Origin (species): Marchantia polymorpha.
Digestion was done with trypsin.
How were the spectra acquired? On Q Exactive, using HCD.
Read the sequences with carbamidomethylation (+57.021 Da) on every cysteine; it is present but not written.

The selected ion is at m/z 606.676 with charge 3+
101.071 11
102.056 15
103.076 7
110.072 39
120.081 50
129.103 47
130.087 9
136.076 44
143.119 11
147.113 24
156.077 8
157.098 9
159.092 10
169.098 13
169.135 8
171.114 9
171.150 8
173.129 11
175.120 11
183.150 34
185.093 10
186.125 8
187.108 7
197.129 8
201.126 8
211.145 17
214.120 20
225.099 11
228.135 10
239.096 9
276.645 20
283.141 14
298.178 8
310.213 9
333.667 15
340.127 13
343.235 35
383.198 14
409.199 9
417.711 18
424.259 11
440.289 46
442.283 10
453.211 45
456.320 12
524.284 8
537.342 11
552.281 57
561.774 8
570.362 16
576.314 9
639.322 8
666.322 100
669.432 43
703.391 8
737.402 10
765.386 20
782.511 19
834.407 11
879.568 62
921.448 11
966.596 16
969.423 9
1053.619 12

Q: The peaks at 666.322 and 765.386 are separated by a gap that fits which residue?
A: Delta = 99.064; match: valine (V) (residue mass 99.068).

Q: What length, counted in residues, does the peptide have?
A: The peptide is 17 residues long.

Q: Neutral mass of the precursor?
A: From (m/z − 1.00728) × 3 we get 1817.006 Da.

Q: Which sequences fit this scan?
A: HSDLVNVSSPIVNLPVK
Estimated confidence: almost certain, 99%
Competing matches: none

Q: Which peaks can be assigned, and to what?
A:
y1 +K 147.113
y3 +PV 343.235
y4 +L 456.320
y5 +N 570.362
y6 +V 669.432
y7 +I 782.511
y8 +P 879.568
y8++ 440.289
y9 +S 966.596
y10 +S 1053.619
b2 +HS 225.099
b3 +D 340.127
b4 +L 453.211
b5 +V 552.281
b5++ 276.645
b6 +N 666.322
b6++ 333.667
b7 +V 765.386
b7++ 383.198
y1-H2O 129.103
y1-NH3 130.087
b8-H2O 834.407
b8-H2O++ 417.711
b9-H2O 921.448
a5 524.284
int(SP-CO) 157.098
int(VS-H2O) 169.098
int(PV-CO) 169.135
int(PI-CO) 183.150
int(SP) 185.093
int(VN-CO) 186.125
int(VS) 187.108
int(PV) 197.129
int(PI) 211.145
int(VN) 214.120
int(NL) 228.135
int(SPI) 298.178
int(PIV) 310.213
int(PIVN) 424.259
int(PIVNL) 537.342
immonium H 110.072

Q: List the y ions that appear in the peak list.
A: y1, y3, y4, y5, y6, y7, y8, y9 and y10.

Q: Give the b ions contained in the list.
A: b2, b3, b4, b5, b6 and b7.